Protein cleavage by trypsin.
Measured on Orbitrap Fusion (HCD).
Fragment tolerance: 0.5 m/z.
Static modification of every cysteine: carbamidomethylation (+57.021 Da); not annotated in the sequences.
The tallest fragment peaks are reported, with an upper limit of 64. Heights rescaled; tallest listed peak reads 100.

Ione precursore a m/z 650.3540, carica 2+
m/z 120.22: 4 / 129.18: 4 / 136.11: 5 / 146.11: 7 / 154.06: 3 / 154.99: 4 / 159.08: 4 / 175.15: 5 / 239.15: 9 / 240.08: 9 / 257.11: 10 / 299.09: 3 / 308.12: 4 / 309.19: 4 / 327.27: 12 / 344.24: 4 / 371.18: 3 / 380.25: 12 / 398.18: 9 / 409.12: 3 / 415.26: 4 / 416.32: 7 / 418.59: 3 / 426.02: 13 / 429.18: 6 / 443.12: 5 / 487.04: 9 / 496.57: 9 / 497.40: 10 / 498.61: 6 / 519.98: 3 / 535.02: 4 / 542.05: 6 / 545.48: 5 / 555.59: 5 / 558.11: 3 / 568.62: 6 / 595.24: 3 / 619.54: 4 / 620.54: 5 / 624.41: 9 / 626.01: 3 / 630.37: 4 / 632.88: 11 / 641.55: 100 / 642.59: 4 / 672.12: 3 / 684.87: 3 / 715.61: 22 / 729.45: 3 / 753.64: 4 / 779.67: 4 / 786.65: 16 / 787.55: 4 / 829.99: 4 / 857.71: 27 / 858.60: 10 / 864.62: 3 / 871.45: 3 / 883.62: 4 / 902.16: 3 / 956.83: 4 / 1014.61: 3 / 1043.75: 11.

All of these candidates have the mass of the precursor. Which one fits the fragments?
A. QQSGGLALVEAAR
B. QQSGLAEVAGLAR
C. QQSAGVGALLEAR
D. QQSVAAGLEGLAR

Option D. Number of matched b and y ions: 8 for A, 9 for B, 9 for C and 13 for D.

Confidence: secure
Fragment assignments:
- y1, 175.15
- b2-18, 239.15
- b2-17, 240.08
- b2, 257.11
- b3-17, 327.27
- b3, 344.24
- y4, 416.32
- b5-18, 496.57
- b5-17, 497.40
- y5, 545.48
- b7-18, 624.41
- precursor-18(2+), 641.55
- y7, 715.61
- y8, 786.65
- y8 iso1, 787.55
- y9, 857.71
- y9 iso1, 858.60
- y10, 956.83
- y11, 1043.75